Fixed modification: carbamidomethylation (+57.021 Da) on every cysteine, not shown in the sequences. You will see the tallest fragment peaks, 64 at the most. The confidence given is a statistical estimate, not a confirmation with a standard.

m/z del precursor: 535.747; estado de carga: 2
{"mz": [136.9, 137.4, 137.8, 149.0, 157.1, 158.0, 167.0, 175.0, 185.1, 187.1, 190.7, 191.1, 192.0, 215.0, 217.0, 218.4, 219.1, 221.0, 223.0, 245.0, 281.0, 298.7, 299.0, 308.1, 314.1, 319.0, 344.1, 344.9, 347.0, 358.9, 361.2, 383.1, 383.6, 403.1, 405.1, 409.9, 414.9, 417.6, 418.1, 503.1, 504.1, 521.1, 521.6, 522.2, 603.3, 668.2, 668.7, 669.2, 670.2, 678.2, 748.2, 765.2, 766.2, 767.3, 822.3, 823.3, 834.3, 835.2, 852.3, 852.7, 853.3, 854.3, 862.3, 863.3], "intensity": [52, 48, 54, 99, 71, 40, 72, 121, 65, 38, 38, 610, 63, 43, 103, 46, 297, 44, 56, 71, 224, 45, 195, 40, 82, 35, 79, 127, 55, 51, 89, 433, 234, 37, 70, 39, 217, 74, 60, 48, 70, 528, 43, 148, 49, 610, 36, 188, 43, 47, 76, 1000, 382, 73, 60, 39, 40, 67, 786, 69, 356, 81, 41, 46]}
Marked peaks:
mz,ion
157.1,y1-H2O
175.0,y1
191.1,a2
219.1,b2
344.1,y2-NH3
361.2,y2
383.1,y5++
403.1,b4
504.1,y3-NH3
521.1,y3
668.2,y4
765.2,y5
766.2,y5 13C
834.3,y6-H2O
835.2,y6-NH3
852.3,y6
Peptide candidates:
  AFSPFCWR - 0.99
Modifications: only the fixed ones | Formula: C51H67N13O11S | Share of listed intensity explained: 57% | Cleavages seen: 6 of 7 | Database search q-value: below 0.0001 | Protein match: Glutathione S-transferase-like (Tery_4017, Q10XI9) | Location: 16-23 | Protein's organism: Trichodesmium erythraeum

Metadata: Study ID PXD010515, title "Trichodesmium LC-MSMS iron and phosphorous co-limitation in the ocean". The sample was obtained from Trichodesmium erythraeum IMS101. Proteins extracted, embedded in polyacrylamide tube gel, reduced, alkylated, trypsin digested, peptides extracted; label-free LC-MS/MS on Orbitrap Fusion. Sample details: strain: IMS101. Proteins were proteolysed with trypsin. Acquired on Orbitrap Fusion. Fragments were measured at unit resolution, so match them within 0.5 m/z.